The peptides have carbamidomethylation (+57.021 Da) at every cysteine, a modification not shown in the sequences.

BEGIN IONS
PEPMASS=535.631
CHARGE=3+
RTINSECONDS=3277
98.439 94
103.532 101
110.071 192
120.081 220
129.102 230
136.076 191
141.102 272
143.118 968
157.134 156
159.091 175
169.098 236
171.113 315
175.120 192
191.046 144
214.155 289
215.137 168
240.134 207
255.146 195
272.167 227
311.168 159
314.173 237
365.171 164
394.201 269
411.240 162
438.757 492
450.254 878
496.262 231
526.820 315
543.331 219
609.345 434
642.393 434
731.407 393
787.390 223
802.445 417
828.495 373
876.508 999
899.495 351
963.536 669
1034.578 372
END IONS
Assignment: AVSALEASPGILSHPR (0.99)
Matched intensity: 48%
Species: Toxoplasma gondii
Residues whose order the peaks leave open: A1-V2, S3-E6, P9-I11, S13-H14
Peak labels: 876.508 [y8] | 143.118 [a2] | 963.536 [y9] | 438.757 [y8++] | 609.345 [y5] | 1034.578 [y10] | 171.113 [b2] | 314.173 [int ALE] | 496.262 [y4] | 272.167 [y2] | 240.134 [b3-H2O] | 255.146 [y2-NH3] | 110.071 [H immonium] | 175.120 [y1] | 311.168 [b4-H2O]

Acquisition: The sample comes from Toxoplasma gondii ME49. Sample conditions: strain: ME49; extract: in-gel tryptic digest. Digestion of the proteins employed trypsin. Instrument | Orbitrap Eclipse.